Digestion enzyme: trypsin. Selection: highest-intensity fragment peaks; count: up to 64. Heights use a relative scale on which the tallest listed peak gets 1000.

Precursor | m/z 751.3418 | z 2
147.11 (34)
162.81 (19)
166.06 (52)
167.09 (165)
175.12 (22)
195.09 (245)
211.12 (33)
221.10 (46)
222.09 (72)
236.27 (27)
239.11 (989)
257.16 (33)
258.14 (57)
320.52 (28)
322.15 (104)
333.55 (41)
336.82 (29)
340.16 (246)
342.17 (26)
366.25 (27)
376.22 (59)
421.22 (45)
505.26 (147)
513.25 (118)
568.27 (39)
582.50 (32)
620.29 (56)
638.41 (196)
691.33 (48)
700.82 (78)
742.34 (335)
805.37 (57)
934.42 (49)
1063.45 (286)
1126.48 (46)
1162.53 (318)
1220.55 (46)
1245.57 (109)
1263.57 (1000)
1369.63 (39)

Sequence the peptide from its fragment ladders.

The precursor at m/z 751.3418, charge 2+, has a neutral mass of 1500.669 Da.

y ions: C-terminus first, starting mass water plus a proton (19.018):
y1 147.11: +128.09 = K
y3 376.22: +229.11 = a gap that fits Q + T (order open)
y4 505.26: +129.04 = E
y5 620.29: +115.03 = D
y6 691.33: +71.04 = A
y7 805.37: +114.04 = N
y8 934.42: +129.05 = E
y9 1063.45: +129.03 = E
y10 1162.53: +99.08 = V
y11 1263.57: +101.04 = T
Delta (MH+ - last y): 238.11 = a gap that fits H + T (order open)

For the b series, read from the N-terminus and start from a proton (1.007):
b2 239.11: +238.10 = a gap that fits H + T (order open)
b3 340.16: +101.05 = T
b5 568.27: +228.11 = a gap that fits D + L/I, or E + V, or M + P (order open)
b(n) 1126.48: +558.21 = unidentified residues
From the final b ion to the full peptide (MH+, water subtracted): 357.19 = unidentified residues

These steps get as far as [238.10]TVEENADE[229.11]K, leaving the gaps open.

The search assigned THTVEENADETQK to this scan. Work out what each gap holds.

Gap 238.10 -> TH (238.107)
Gap 229.11 -> TQ (229.106)
The peptide's calculated mass is 1500.669 Da.

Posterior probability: 99%
Fragment matches: 147.11 = y1; 211.12 = a2; 221.10 = b2-H2O; 239.11 = b2; 257.16 = y2-H2O; 258.14 = y2-NH3; 322.15 = b3-H2O; 340.16 = b3; 376.22 = y3; 421.22 = b4-H2O; 505.26 = y4; 568.27 = b5; 620.29 = y5; 691.33 = y6; 700.82 = y12^2; 742.34 = p-H2O^2; 805.37 = y7; 934.42 = y8; 1063.45 = y9; 1126.48 = b10; 1162.53 = y10; 1245.57 = y11-H2O; 1263.57 = y11